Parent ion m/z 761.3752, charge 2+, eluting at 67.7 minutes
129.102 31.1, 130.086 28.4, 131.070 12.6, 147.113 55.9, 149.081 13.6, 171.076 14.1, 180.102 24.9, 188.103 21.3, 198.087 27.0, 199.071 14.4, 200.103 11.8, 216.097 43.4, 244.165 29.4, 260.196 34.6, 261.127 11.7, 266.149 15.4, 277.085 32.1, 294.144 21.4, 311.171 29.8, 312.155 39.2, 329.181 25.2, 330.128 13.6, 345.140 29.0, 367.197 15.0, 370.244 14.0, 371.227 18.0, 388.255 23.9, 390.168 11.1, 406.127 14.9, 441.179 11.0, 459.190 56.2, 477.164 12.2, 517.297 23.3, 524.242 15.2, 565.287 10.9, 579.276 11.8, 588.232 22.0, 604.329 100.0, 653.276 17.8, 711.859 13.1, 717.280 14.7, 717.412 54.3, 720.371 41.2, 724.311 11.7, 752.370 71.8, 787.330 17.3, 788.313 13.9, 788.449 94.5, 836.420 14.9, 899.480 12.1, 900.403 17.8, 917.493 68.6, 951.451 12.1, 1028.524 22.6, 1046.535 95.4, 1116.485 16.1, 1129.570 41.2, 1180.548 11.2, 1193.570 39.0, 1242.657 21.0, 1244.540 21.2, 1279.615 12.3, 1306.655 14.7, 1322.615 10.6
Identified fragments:
604.329 y5
1046.535 y9
788.449 y7
752.370 prec-H2O 2+
917.493 y8
459.190 b4-NH3
147.113 y1
717.412 y6
216.097 b2
1129.570 y10-CH4SO
312.155 b3-NH3
1193.570 y10
260.196 y2
277.085 int(M[Oxidation]E)
129.102 y1-H2O
311.171 b3-H2O
345.140 int(SEQ)
130.086 y1-NH3
198.087 b2-H2O
329.181 b3
388.255 y3
517.297 y4
1028.524 y9-H2O
588.232 b5-NH3
188.103 a2
1244.540 b11-H2O
1242.657 y11-CH4SO
371.227 y3-NH3
900.403 b8-H2O
787.330 b7-H2O
1116.485 b10-H2O
406.127 int(M[Oxidation]EE)
717.280 b6-NH3
1306.655 y11
199.071 b2-NH3
370.244 y3-H2O
788.313 b7-NH3
330.128 int(EEA)
477.164 int(M[Oxidation]EEA)
899.480 y8-H2O
261.127 int(LM[Oxidation])
390.168 int(LM[Oxidation]E)
ID: QSLM[Oxidation]EEALSEQIK (99%)
Modifications: oxidation on M4; Molecular formula: C63H108N16O25S; Share of listed intensity explained: 80%; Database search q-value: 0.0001; Precursor neutral mass: 1520.736 Da

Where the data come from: Species of origin: Marchantia polymorpha. The digesting enzyme was trypsin. Instrument: Orbitrap Exploris 480; fragmentation: HCD.